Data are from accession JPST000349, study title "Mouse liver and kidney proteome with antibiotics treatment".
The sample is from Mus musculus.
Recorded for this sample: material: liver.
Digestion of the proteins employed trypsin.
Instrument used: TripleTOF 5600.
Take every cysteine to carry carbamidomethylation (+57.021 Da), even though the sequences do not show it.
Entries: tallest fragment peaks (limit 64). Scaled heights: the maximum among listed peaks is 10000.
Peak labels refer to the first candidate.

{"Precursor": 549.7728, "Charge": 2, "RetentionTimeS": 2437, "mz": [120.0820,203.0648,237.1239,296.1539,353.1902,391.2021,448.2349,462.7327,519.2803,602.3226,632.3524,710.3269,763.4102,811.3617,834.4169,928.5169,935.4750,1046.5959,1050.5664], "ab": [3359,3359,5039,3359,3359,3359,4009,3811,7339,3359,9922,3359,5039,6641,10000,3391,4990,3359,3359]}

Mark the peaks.
y(3)+ 448.23 | y(4)+ 519.28 | y(5)+ 632.35 | y(6)+ 763.41 | y(7)+ 834.42 | y(8)+ 935.48 | a(2)+ 237.12

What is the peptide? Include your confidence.
YTAMLALCR
Chance of being right: 99%
Runners-up: nothing close

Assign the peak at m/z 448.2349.
The peak at m/z 448.2349 is y(3)+: the last 3 residues (LCR), charge 1+.